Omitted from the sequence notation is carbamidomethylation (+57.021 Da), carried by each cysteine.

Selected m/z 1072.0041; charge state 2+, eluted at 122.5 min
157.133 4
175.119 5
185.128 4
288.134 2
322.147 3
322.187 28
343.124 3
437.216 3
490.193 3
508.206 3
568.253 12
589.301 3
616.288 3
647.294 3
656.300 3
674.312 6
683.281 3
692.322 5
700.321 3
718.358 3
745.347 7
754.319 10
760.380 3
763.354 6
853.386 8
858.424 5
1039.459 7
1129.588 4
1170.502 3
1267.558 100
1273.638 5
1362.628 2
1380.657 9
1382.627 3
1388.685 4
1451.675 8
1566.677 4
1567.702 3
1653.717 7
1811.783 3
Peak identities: 157.133: a2 | 175.119: y1 | 185.128: b2 | 322.187: y2 | 437.216: y3 | 568.253: y4 | 674.312: b7-18 | 683.281: y5 | 692.322: b7 | 745.347: b8-18 | 754.319: y6 | 763.354: b8 | 853.386: y7 | 858.424: b9-18 | 1039.459: y8 | 1170.502: y9 | 1267.558: y10 | 1362.628: y11-18 | 1380.657: y11 | 1451.675: y12 | 1653.717: y14 | 1811.783: y16
Likeliest peptide: ALFGTSDALPMWVADMDFR
Reliability: confident, 99%
Alternative assignments: none
Backbone bonds with an ion: 15 of 18
Source protein: cysteine-S-conjugate beta-lyase (BATR1942_13565, A0ABN3ZDB3)
Location: 22-40
Protein's organism: Bacillus atrophaeus
Neutral mass: 2141.994 Da
Stretches of unproven order: A1-L2, G4-T5, S6-D7

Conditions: The sample under study is from Bacillus atrophaeus ATCC 9372. Shotgun proteomics was used to catalogue the proteome of Bacillus atrophaeus spores, a biological indicator used to test decontamination procedures. Four spore protein samples were analysed. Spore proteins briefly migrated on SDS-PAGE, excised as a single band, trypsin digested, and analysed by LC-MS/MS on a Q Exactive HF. Sample details: strain: ATCC 9372; material: spores; extract: SDS-PAGE single band, trypsin digest. The proteins had been digested by trypsin. MS/MS acquired on Q Exactive HF.